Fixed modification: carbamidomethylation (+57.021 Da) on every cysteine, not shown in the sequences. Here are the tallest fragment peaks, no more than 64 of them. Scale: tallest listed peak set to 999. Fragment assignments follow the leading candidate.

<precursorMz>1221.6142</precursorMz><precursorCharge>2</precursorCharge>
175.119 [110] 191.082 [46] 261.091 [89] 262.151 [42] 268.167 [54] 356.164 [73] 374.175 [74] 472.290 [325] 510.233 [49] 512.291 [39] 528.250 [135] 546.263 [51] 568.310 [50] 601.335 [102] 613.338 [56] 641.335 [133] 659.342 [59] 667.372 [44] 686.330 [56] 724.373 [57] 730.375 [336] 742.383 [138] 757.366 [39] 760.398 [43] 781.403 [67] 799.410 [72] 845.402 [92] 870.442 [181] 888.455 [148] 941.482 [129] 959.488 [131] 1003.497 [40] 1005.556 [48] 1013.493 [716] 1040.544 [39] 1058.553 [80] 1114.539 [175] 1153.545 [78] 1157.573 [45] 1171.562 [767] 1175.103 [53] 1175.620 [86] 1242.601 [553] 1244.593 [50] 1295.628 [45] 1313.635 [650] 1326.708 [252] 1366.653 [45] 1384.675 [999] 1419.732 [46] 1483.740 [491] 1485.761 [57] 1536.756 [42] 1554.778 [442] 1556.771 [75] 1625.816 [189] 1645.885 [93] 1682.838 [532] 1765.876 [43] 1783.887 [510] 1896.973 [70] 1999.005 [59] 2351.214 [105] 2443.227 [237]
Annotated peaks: y14 1384.675; y11 1171.562; y9 1013.493; y13 1313.635; y12 1242.601; y18 1682.838; y19 1783.887; y15 1483.740; y16 1554.778; y6 730.375; y4 472.290; y17 1625.816; b9-H2O 870.442; y10 1114.539; b9 888.455; b5-H2O 528.250; b6-H2O 641.335; b10 959.488; b10-H2O 941.482; y1 175.119; y5 601.335; y7 845.402; b2 261.091; b11 1058.553; y11-H2O 1153.545; b3 374.175; b3-H2O 356.164; b8-H2O 799.410; y20 1896.973; b6 659.342; b5 546.263; y14-H2O 1366.653; y13-H2O 1295.628; y19-H2O 1765.876; b7 760.398; y2 262.151; y16-H2O 1536.756; b11-H2O 1040.544
Top hit: EMLATLTGAAVAAAGTPADEEPISR
Confidence in the match: firm
Modifications: none | Chemical formula: C103H172N28O38S | Theoretical neutral mass: 2441.2108 Da | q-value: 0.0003 | Source protein: Chromosome partition protein Smc (smc2, A0ABY3YY89) | Neutral mass: 2441.214 Da | Stretches of unproven order: E1-M2, A4-T5, P17-A18, P22-I23

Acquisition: Sample: Streptomyces rimosus subsp. rimosus. Experimental condition: material: cells. Proteins were proteolysed with trypsin. The experiment used Q Exactive HF as its mass spectrometer. These are deconvoluted peaks, so an ion of higher charge, the precursor included, can appear at its 1+ m/z.